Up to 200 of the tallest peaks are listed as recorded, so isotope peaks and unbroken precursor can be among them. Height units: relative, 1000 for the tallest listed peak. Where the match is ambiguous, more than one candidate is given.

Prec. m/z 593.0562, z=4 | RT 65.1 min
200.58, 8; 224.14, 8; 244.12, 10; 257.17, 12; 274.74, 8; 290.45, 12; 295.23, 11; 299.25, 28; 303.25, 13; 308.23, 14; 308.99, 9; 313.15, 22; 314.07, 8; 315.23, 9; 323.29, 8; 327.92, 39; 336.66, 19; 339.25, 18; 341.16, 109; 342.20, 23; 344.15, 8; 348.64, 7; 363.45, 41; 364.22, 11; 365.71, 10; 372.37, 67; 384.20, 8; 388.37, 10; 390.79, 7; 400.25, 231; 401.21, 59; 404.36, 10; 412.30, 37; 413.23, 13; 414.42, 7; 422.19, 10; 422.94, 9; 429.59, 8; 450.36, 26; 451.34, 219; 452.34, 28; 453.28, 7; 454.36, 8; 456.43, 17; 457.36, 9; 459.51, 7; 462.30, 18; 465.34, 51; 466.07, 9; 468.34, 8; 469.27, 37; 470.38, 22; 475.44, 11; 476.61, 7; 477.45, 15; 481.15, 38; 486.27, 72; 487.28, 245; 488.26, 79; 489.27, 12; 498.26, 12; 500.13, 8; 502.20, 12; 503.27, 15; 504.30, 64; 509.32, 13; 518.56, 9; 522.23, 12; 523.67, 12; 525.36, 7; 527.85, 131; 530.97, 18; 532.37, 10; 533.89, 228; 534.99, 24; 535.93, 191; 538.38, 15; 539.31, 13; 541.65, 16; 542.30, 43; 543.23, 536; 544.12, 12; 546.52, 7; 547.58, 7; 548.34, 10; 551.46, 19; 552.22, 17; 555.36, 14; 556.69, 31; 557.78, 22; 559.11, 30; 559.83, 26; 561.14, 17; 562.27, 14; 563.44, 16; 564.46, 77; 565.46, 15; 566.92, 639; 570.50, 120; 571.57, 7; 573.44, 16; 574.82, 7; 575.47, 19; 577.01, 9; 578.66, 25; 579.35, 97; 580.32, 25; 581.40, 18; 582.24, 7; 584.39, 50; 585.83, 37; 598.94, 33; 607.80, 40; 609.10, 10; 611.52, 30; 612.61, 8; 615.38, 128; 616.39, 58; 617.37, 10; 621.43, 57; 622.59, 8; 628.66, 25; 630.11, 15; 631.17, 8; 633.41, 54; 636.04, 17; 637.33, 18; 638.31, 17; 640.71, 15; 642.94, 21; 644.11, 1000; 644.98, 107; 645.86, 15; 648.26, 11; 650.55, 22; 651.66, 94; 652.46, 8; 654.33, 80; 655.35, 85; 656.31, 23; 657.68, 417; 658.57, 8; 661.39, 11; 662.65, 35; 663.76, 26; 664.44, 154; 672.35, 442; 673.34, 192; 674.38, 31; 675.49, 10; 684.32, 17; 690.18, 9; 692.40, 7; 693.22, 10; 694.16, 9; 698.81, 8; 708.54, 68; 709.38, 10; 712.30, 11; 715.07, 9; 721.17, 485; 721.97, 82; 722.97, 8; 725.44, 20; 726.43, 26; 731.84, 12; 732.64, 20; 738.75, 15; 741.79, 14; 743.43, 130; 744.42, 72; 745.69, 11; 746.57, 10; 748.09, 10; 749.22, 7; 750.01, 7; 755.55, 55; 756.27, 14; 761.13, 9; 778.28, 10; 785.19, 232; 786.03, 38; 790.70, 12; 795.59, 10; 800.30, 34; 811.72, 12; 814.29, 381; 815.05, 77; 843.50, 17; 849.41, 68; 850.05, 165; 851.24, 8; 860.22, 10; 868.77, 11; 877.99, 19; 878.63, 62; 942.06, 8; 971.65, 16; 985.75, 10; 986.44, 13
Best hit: (tmtpro)-GAVEAAHQAFPGWAGQSPGAR
Match probability: 99%
Mods: a TMTpro tag on the N-terminus
Molecular formula: C99[13C]7H158N30[15N]2O30
Error: -1.7 ppm
Backbone bonds with an ion: 8 of 20
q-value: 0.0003
Species: Homo sapiens
Neutral mass: 2368.196 Da
Assigned peaks:
m/z 644.11: b10++
m/z 721.17: b12++
m/z 672.35: y7
m/z 814.29: b13++
m/z 487.28: y5
m/z 400.25: y4
m/z 673.34: y7 13C
m/z 743.43: y8
m/z 615.38: y6
m/z 570.50: b9++ or y17+++
m/z 651.66: y13++
m/z 655.35: y7-NH3
m/z 654.33: y7-H2O
m/z 488.26: y5 13C
m/z 744.42: y8 13C
m/z 849.41: b14++
m/z 401.21: y4 13C
m/z 616.39: y6 13C
m/z 542.30: y11++
m/z 469.27: y5-H2O
m/z 656.31: y7-NH3 13C

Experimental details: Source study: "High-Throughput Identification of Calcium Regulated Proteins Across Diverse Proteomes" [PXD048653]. Sample source (organism): Homo sapiens. Proteome integral solubility alteration (PISA) thermal stability assays were used to find proteins whose thermostability changes with calcium, across human cell lysate, yeast lysate and mouse mitochondria. In these runs, HEK293T lysates treated with EGTA, calcium, magnesium or calcium plus magnesium were heated over a 42-62 °C gradient, and the soluble fractions were TMTpro-multiplexed and fractionated. Sample details: strain: HEK293T; material: cell lysate, soluble fraction after heating; treatment: thermal gradient 42-62 °C (PISA); fraction: 3. Digest: trypsin. Fragmentation: CID; instrument: Orbitrap Eclipse. MS2 resolution: low (0.5 m/z tolerance).